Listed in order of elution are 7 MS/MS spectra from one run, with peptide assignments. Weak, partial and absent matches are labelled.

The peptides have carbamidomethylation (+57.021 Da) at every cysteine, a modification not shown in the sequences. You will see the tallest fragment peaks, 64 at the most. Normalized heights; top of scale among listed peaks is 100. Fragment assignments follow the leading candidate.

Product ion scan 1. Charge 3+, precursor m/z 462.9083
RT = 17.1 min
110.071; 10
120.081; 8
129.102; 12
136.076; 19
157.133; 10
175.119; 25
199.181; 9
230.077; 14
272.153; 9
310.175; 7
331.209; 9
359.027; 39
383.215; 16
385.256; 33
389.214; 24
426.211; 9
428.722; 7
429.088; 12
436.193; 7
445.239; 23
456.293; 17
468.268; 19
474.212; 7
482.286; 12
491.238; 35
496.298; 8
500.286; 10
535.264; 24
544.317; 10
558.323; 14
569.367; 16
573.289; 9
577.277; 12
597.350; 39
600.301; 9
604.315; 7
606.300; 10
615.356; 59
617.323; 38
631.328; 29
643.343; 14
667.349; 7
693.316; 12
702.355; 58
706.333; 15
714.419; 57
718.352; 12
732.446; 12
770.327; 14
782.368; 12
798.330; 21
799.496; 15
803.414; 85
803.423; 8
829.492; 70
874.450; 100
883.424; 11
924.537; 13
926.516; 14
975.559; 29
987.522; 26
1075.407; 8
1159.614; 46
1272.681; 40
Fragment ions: immonium H at 110.071; immonium Y at 136.076; y1+ at 175.119; b2+ at 230.077; y3+ at 331.209; y8-H2O++ at 428.722; y4+ at 468.268; y5+ at 631.328; b7-H2O+ at 667.349; y7+ at 803.414; y8+ at 874.450; y9+ at 987.522; y12+ at 1272.681
Match: NDVALATAYHGVR 99%
PTMs: none; Elemental formula: C60H95N19O19; Calculated mass: 1385.7052 Da; Measured neutral mass: 1385.703 Da

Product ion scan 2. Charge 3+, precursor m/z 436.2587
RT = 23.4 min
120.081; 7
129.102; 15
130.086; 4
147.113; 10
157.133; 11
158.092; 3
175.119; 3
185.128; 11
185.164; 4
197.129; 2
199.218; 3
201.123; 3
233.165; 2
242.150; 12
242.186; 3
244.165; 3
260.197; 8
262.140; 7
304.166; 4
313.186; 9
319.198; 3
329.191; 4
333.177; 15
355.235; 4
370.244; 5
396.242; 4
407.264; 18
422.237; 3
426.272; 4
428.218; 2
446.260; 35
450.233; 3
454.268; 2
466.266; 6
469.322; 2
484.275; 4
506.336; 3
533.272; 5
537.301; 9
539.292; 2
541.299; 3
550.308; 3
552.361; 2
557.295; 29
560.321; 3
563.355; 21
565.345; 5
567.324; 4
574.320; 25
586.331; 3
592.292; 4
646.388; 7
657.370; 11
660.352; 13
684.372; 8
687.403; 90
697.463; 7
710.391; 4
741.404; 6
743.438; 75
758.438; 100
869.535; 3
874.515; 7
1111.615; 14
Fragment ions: immonium F at 120.081; y1-H2O+ at 129.102; y1-NH3+ at 130.086; y1+ at 147.113; b4-H2O++ at 233.165; b2+ at 242.186; y2+ at 260.197; b3+ at 370.244; y3+ at 407.264; y4+ at 506.336; y5+ at 563.355; y6-CH4SO+ at 646.388; y6+ at 710.391
Match: LKQLNM(ox)GVFLK 90%
PTMs: oxidation on M6; Elemental formula: C60H103N15O15S; Calculated mass: 1305.7479 Da; Taxon: Chlamydomonas reinhardtii; Measured neutral mass: 1305.754 Da

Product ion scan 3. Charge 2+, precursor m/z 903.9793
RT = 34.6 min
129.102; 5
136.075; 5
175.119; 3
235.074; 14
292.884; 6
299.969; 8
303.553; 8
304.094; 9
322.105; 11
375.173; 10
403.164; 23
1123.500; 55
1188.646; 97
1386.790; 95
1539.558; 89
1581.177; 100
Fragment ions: y1-H2O+ at 129.102; b2+ at 235.074; b3-H2O+ at 304.094; b3+ at 322.105; b4-H2O+ at 403.164; y11+ at 1188.646; y13+ at 1386.790
Match: SM(ox)SVVVADTGELDLVKK 90%
PTMs: oxidation on M2; Elemental formula: C77H135N19O28S; Calculated mass: 1805.9445 Da; Taxon: Chlamydomonas reinhardtii; Measured neutral mass: 1805.944 Da

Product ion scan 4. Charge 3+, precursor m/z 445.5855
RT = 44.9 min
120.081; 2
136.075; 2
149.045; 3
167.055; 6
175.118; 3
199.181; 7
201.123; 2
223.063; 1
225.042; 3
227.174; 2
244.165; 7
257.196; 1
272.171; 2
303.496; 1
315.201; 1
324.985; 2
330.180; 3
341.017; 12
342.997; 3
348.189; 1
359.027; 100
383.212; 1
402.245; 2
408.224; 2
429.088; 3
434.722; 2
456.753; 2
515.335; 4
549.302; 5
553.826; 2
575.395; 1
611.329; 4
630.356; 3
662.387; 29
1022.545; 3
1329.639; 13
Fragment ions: immonium Y at 136.075; y1+ at 175.118; a2+ at 201.123; y4+ at 515.335; y9++ at 553.826; y10++ at 611.329; y5+ at 630.356
Match: IDITVYDALRR 90%
PTMs: none; Elemental formula: C59H99N17O18; Calculated mass: 1333.7354 Da; Taxon: Chlamydomonas reinhardtii; Measured neutral mass: 1333.735 Da

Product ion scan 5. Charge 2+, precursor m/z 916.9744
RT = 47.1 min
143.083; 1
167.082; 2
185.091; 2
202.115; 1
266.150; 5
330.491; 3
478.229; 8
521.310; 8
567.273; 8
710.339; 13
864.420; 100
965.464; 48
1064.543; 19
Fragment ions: internal AA at 143.083; internal PS-H2O at 167.082; internal PS at 185.091; b6-H2O+ at 567.273; y7+ at 710.339; y9+ at 864.420; y10+ at 965.464; y11+ at 1064.543
Match: ETPSVAALVTPGSSGGFQK 60%
Measured neutral mass: 1831.934 Da

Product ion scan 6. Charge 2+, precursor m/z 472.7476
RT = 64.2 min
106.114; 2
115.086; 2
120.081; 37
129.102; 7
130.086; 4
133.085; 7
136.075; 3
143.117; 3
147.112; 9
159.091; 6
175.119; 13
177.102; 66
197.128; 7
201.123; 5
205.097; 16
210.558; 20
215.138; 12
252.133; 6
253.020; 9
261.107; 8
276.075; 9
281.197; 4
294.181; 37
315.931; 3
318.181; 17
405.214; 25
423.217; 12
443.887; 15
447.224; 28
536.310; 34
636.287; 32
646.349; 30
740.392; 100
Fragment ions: immonium F at 120.081; y1-H2O+ at 129.102; y1-NH3+ at 130.086; y1+ at 147.112; a2+ at 177.102; b2+ at 205.097; y2+ at 294.181; internal GFI at 318.181; y3-H2O+ at 405.214; y3+ at 423.217; internal GFIE at 447.224; y4+ at 536.310; y6+ at 740.392
Match: GFGFIEFK 99%
PTMs: none; Elemental formula: C48H65N9O11; Calculated mass: 943.4804 Da; Taxon: Chlamydomonas reinhardtii; Measured neutral mass: 943.481 Da

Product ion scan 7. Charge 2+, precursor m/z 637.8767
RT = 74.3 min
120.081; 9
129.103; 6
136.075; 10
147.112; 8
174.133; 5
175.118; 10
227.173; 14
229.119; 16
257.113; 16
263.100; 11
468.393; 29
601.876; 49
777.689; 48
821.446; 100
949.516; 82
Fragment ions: immonium F at 120.081; y1+ at 175.118; b2+ at 227.173; y7+ at 821.446; y8+ at 949.516
Match: LLVQFSELGLR 90%
PTMs: none; Elemental formula: C59H99N15O16; Calculated mass: 1273.7394 Da; Taxon: Chlamydomonas reinhardtii; Measured neutral mass: 1273.739 Da

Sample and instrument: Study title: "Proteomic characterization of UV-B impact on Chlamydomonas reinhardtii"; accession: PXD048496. The sample was sourced from Chlamydomonas reinhardtii. The study examines how UV-B exposure changes the proteome of the green alga Chlamydomonas reinhardtii, with attention to photoprotection and light-harvesting complex proteins. Cells were exposed to UV-B or kept under a UV-B-blocking filter, both under dim white light, for 16 h, in three biological replicates each. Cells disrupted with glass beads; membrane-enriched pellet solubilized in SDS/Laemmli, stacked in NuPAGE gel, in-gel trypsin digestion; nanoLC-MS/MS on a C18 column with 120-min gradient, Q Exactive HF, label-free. Conditions of this sample: material: cells, membrane-enriched pellet; treatment: control (UV-B blocked); time: 16 h; medium: High Salt Medium. Digested with trypsin. Mass spectrometer: Q Exactive HF.